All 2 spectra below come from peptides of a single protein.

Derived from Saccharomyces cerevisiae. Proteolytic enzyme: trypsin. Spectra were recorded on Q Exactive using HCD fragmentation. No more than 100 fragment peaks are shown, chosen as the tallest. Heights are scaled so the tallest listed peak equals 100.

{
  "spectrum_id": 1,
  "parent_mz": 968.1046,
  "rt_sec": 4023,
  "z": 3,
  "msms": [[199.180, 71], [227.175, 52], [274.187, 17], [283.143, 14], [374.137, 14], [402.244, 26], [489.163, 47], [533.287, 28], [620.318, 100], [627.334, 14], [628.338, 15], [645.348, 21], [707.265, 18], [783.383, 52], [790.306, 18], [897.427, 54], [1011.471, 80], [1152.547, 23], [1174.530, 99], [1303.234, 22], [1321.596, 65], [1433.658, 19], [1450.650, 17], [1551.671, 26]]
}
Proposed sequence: LIETSTPM[Oxidation]EDFATEFYNNYSMQVR
Probability: 98%
Other candidates: none
Fragment assignments:
m/z 274.187: y2
m/z 402.244: y3
m/z 533.287: y4
m/z 620.318: y5
m/z 783.383: y6
m/z 897.427: y7
m/z 1011.471: y8
m/z 1174.530: y9
m/z 1321.596: y10
m/z 1450.650: y11
m/z 1551.671: y12
m/z 227.175: b2
m/z 645.348: b6
m/z 627.334: b6-H2O
m/z 199.180: a2
m/z 374.137: int(PM[Oxidation]E)
m/z 489.163: int(PM[Oxidation]ED)
m/z 707.265: int(PM[Oxidation]EDFA)

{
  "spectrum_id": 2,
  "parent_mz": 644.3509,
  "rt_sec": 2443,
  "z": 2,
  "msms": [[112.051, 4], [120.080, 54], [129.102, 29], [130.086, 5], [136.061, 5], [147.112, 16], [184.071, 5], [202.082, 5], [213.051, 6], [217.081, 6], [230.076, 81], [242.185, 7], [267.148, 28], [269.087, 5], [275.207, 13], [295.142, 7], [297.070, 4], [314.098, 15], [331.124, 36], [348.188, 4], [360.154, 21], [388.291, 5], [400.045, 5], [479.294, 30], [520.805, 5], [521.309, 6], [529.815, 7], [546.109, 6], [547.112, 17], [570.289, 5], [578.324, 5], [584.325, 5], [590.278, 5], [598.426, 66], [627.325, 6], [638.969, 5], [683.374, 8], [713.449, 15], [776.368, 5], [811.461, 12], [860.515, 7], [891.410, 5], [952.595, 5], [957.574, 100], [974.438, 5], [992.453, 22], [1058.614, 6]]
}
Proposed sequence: NDTPFDPILKK
Probability: 99%
Other candidates: none
Fragment assignments:
m/z 147.112: y1
m/z 275.207: y2
m/z 388.291: y3
m/z 598.426: y5
m/z 713.449: y6
m/z 860.515: y7
m/z 957.574: y8
m/z 479.294: y8++
m/z 1058.614: y9
m/z 529.815: y9++
m/z 230.076: b2
m/z 331.124: b3
m/z 129.102: y1-H2O
m/z 130.086: y1-NH3
m/z 520.805: y9-H2O++
m/z 578.324: y10-H2O++
m/z 213.051: b2-NH3
m/z 314.098: b3-NH3
m/z 202.082: a2
m/z 217.081: int(DT)
m/z 242.185: int(LK)
m/z 360.154: int(PFD)
m/z 570.289: int(PFDPI)
m/z 683.374: int(PFDPIL)
m/z 120.080: imm(F)
m/z 521.309: y9-H2O++ M+1

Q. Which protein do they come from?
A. N-terminal acetyltransferase A complex subunit NAT1 (NAT1, P12945).

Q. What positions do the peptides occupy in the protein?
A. LIETSTPMEDFATEFYNNYSMQVR (685-708), NDTPFDPILKK (761-771).

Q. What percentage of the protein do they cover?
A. Residues covered: 35; residues in the protein: 854; coverage: 4%.